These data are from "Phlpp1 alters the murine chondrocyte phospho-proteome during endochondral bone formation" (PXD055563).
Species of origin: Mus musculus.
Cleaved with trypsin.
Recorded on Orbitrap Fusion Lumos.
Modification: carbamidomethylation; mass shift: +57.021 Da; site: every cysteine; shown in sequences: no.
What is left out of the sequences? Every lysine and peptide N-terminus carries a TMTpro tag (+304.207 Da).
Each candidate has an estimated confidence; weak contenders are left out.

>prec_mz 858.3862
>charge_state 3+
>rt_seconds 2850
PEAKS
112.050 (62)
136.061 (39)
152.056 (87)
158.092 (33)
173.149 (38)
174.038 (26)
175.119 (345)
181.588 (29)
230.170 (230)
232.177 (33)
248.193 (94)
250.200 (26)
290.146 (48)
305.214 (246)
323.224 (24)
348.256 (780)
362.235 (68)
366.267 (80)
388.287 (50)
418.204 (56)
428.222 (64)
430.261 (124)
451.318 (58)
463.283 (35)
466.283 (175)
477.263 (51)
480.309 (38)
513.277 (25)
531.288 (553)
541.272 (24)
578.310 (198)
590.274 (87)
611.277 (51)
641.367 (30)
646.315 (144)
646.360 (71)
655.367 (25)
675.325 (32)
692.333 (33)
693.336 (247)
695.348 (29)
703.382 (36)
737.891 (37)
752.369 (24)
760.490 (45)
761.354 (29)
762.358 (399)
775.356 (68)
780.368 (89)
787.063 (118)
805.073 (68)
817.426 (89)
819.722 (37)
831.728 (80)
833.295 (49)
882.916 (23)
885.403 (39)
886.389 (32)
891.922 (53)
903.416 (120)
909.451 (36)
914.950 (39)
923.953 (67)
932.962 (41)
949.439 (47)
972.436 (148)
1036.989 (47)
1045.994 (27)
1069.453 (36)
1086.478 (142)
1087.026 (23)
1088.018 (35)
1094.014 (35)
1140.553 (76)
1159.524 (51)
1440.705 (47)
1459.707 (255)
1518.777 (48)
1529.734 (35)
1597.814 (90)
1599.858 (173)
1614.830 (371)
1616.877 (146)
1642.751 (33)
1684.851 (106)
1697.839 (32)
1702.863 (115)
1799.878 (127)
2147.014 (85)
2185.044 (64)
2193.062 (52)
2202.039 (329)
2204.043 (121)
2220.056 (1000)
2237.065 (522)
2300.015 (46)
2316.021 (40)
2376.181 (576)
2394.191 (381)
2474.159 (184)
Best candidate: GTDDS[Phospho]PKNS[Phospho]QEDLQDR
Match confidence: very strong
Error: +1.0 ppm | Cleavages seen: 13 of 15 | Stretches of unproven order: S5-K7
Labelled peaks: y1-NH3+ 158.092; y1+ 175.119; y2+ 290.146; whole tag 305.214; b1+ 362.235; y3+ 418.204; b2+ 463.283; y4-H2O+ 513.277; y4+ 531.288; b3+ 578.310; y5+ 646.315; b7-H3PO4++ 646.360; b4-H2O+ 675.325; b4+ 693.336; b7++ 695.348; b8-H3PO4++ 703.382; b8++ 752.369; b5-H3PO4+ 762.358; y6+ 775.356; y7-H2O+ 885.403; y7-NH3+ 886.389; y12-H3PO4++ 891.922; y7+ 903.416; y13-H3PO4++ 949.439; y8-H3PO4+ 972.436; y9-H3PO4+ 1086.478; y10-H3PO4+ 1518.777